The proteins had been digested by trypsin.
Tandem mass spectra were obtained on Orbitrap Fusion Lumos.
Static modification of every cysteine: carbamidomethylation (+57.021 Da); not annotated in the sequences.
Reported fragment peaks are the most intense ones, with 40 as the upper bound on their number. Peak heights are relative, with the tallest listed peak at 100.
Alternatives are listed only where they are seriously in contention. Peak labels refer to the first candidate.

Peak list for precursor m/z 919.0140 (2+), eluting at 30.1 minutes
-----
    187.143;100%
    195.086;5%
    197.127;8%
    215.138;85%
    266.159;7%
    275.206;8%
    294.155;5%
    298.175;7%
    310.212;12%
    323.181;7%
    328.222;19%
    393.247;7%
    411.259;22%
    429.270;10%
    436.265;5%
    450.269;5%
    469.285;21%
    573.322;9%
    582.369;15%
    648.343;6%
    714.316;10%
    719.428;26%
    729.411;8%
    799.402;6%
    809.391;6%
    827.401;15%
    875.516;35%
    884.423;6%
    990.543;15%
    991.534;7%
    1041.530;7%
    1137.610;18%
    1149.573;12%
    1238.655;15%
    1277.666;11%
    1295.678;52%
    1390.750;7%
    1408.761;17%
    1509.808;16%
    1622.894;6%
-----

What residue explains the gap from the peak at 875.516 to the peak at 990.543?
The observed gap, 115.027, agrees with the residue mass of aspartate (D), 115.027.

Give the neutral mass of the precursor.
The neutral mass is 1836.013 Da, from (m/z − 1.00728) × 2.

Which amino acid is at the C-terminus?
Lysine, K.

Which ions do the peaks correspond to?
275.21 = y2 +KK, 469.29 = y4 +GH, 582.37 = y5 +I, 719.43 = y6 +H, 875.52 = y8 +GV, 990.54 = y9 +D, 1137.61 = y10 +F, 1238.66 = y11 +T, 1295.68 = y12 +G, 648.34 = y12++, 1408.76 = y13 +L, 1509.81 = y14 +T, 1622.89 = y15 +L, 215.14 = b2 +TI, 328.22 = b3 +L, 429.27 = b4 +T, 1277.67 = y12-H2O, 1390.75 = y13-H2O, 197.13 = b2-H2O, 310.21 = b3-H2O, 411.26 = b4-H2O, 187.14 = a2, 195.09 = int. GH, 266.16 = int. HK, 294.16 = int. GVH, 323.18 = int. GHK, 436.27 = int. IGHK

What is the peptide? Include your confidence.
TILTLGTFDGVHIGHKK
Posterior probability: 0.99

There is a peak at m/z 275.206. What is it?
At m/z 275.206 the ion is y2, which denotes the last 2 residues (KK), charge 1+.

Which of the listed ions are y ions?
y2, y4, y5, y6, y8, y9, y10, y11, y12, y13, y14 and y15.

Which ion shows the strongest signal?
m/z: 187.143 | Ion: a2 | Description: the first 2 residues (TI), charge 1+, minus CO